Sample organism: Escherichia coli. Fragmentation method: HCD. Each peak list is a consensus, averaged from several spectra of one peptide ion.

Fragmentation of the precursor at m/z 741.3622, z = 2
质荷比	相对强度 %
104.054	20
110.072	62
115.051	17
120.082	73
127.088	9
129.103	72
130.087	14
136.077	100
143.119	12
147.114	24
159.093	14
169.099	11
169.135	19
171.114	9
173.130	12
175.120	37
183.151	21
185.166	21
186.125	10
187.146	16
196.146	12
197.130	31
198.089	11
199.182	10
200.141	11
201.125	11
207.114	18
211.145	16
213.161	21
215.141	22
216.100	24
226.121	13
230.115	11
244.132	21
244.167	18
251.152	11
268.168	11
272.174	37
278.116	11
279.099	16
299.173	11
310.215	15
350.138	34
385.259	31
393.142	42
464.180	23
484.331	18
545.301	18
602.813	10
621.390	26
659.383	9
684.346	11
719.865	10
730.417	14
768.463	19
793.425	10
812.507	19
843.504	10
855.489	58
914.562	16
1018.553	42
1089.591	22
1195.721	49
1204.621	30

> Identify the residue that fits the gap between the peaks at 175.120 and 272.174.
gap=97.054; residue=proline (P); residue mass=97.053

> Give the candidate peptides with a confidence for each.
AY[+43.0058]DAYSFHVLPR, 0.99

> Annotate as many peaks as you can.
110.072 immonium H | 120.082 immonium F | 136.077 immonium Y | 175.120 y1 | 183.151 LP-CO internal | 185.166 VL-CO internal | 211.145 LP internal | 213.161 VL internal | 272.174 y2 | 278.116 b2 | 310.215 VLP internal | 350.138 DAY internal | 385.259 y3 | 393.142 b3 | 464.180 b4 | 484.331 y4 | 545.301 y9++ | 602.813 y10++ | 621.390 y5 | 768.463 y6 | 855.489 y7 | 1018.553 y8 | 1089.591 y9 | 1204.621 y10

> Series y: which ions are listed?
y1, y2, y3, y4, y5, y6, y7, y8, y9 and y10.

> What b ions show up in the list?
b2, b3 and b4.

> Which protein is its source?
Ubiquinone/menaquinone biosynthesis C-methyltransferase UbiE (ubiE, P0A887), residues 182 to 193.